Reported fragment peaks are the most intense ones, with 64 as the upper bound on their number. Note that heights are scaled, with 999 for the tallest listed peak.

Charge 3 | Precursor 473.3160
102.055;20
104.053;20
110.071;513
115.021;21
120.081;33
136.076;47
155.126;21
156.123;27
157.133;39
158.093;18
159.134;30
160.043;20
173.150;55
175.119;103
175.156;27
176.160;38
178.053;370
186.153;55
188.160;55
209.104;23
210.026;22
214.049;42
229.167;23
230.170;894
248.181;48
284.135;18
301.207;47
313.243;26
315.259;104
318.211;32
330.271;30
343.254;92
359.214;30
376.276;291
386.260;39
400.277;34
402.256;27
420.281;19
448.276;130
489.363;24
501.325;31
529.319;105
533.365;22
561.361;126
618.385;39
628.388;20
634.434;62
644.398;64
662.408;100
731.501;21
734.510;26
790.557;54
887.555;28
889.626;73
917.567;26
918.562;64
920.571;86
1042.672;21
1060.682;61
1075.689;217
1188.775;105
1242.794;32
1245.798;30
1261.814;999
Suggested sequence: [TMT6plex]-IGEVGK[TMT6plex]K[TMT6plex]
Match probability: 95%
Modifications: a TMT 6/10/11-plex tag on the N-terminus, a TMT 6/10/11-plex tag on K6 and a TMT 6/10/11-plex tag on K7
Molecular formula: C56[13C]12H119N12[15N]3O16
Monoisotopic mass: 1416.9273 Da
Error: -0.8 ppm
Bonds covered: 5 of 6
Source protein: TBC1 domain family member 9B (TBC1D9B, Q66K14)
Position in protein: 1061-1067
Neutral mass: 1416.926 Da
Explained peaks: 376.276 [y(1)] | 790.557 [y(3)] | 889.626 [y(4)] | 1075.689 [y(6)] | 343.254 [b(1)] | 400.277 [b(2)] | 529.319 [b(3)] | 628.388 [b(4)] | 1042.672 [b(6)] | 315.259 [a(1)] | 501.325 [a(3)] | 102.055 [imm E] | 230.170 [intact tag]

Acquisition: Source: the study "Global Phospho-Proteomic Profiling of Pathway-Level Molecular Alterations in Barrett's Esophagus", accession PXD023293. In terms of species, the sample is from Homo sapiens. The peptides result from digestion with trypsin. The measurements were made on Q Exactive HF-X. The peak lists were processed by MaxQuant, which moves fragments of known charge to their 1+ m/z.